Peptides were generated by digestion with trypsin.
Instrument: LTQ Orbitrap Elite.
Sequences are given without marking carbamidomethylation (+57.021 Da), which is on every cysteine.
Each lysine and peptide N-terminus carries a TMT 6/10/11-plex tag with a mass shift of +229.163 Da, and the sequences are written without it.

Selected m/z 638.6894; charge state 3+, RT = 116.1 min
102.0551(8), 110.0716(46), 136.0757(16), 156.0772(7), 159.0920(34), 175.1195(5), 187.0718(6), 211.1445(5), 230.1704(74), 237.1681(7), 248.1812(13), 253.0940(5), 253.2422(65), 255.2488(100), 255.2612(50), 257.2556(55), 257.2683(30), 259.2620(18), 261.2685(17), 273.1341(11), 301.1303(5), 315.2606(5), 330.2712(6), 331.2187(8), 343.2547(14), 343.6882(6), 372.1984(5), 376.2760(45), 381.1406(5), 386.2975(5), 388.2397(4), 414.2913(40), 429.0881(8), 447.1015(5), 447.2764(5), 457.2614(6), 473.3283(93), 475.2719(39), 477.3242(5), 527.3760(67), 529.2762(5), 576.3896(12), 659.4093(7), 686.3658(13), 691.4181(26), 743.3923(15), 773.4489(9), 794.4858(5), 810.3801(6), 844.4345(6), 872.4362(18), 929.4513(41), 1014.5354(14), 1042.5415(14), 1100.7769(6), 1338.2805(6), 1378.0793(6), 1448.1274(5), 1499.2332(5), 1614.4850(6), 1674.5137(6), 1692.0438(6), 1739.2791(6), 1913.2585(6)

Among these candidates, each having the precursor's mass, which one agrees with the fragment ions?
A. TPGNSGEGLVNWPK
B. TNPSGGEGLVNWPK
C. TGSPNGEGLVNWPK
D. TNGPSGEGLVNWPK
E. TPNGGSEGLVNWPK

Candidate C. Count of matched b and y ions: 11 for A, 11 for B, 13 for C, 11 for D and 10 for E.

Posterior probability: 99%
Marked peaks: 102.0551: immonium E; 159.0920: immonium W; 230.1704: whole tag; 237.1681: y2++; 331.2187: b1+; 376.2760: y1+; 388.2397: b2+; 447.2764: a3+; 457.2614: b3-H2O+; 473.3283: y2+; 475.2719: b3+; 659.4093: y3+; 686.3658: b5+; 743.3923: b6+; 773.4489: y4+; 844.4345: a7+; 872.4362: b7+; 929.4513: b8+; 1042.5415: b9+